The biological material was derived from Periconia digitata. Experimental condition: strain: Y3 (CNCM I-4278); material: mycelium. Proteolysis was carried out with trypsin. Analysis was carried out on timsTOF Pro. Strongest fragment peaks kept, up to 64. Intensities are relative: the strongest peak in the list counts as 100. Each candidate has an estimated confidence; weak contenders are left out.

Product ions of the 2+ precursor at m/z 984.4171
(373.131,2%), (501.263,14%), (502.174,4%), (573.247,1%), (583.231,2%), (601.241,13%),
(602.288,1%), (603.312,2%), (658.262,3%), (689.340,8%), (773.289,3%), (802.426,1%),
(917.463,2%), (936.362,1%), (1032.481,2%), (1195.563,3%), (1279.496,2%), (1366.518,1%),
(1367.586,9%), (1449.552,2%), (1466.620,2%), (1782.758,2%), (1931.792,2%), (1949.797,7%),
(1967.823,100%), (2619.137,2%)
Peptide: DAGEEVGDYDDLSTPQEK
ID confidence: very strong
PTMs: none
Precursor mass error: -4.2 ppm
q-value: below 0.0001
Organism: Periconia digitata
Neutral mass: 1966.820 Da
Residues the ladder does not order: D1-E4, P15-K18
Fragment matches: 373.131: b4, 501.263: y4, 502.174: b5, 573.247: a6, 583.231: b6-H2O, 601.241: b6, 658.262: b7, 689.340: y6, 773.289: b8, 802.426: y7, 936.362: b9, 1032.481: y9, 1279.496: b12, 1366.518: b13, 1367.586: y12, 1449.552: b14-H2O, 1967.823: precursor